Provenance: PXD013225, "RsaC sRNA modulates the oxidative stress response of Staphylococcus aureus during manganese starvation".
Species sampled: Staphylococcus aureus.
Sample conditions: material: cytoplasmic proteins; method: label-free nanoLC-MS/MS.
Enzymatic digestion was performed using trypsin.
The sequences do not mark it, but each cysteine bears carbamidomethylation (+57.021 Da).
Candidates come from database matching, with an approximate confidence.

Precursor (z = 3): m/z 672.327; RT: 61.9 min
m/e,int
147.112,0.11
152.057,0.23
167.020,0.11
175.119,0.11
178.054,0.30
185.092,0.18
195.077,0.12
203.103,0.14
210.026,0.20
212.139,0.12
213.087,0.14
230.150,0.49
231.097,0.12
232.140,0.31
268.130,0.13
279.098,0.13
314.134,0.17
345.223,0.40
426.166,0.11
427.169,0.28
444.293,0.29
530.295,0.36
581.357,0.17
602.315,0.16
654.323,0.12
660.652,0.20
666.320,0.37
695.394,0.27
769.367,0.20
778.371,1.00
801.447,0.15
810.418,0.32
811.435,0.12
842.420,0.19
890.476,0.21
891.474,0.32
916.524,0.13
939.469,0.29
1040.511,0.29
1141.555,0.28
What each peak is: {"175.119": "y1 +R", "232.140": "y2 +G", "345.223": "y3 +L", "444.293": "y4 +V", "581.357": "y5 +H", "695.394": "y6 +N", "810.418": "y7 +D", "939.469": "y8 +E", "1040.511": "y9 +T", "1141.555": "y10 +T", "778.371": "y14++", "842.420": "y15++ +K", "231.097": "b2 +ET", "769.367": "y14-H2O++", "213.087": "b2-H2O", "314.134": "b3-H2O", "203.103": "a2", "666.320": "parent-H2O+++", "185.092": "internal-PS", "212.139": "internal-TK-H2O", "230.150": "internal-TK"}
Match: ETTKPSTETTEDNHVLGR (0.99)
Mods: none | Chemical formula: C82H135N25O34 | Intensity explained: 63% | Backbone bonds with an ion: 13 of 17 | Measured neutral mass: 2013.959 Da